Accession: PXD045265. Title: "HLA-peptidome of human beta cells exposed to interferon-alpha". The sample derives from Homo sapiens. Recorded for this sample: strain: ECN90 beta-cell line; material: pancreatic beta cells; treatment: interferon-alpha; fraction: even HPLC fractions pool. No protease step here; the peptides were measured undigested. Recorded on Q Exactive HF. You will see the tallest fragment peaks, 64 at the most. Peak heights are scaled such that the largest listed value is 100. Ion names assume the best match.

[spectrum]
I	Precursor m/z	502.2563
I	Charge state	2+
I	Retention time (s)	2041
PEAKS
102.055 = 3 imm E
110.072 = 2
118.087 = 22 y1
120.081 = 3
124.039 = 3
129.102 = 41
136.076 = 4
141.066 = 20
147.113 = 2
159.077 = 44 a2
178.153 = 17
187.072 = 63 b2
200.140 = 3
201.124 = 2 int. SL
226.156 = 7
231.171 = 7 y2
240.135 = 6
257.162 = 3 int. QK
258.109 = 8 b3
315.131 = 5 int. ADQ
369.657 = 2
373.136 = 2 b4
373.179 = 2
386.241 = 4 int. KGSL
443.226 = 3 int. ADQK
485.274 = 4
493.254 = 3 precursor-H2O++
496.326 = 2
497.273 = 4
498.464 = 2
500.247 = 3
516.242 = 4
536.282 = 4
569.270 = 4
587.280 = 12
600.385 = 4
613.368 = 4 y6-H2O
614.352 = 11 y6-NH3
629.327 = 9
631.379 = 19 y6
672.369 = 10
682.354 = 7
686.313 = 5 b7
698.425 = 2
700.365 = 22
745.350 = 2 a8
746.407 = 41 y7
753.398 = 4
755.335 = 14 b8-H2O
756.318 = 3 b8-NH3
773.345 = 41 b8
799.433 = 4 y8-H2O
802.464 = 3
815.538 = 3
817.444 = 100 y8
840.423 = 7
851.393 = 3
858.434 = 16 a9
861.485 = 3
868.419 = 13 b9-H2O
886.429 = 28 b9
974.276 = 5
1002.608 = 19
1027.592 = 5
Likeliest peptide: GEADQKGSLV
Estimated confidence: secure
Modified residues: none
Calculated monoisotopic mass: 1002.4982 Da
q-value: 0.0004
Species: Homo sapiens
Precursor neutral mass: 1002.498 Da
Stretches of unproven order: G1-E2, Q5-G7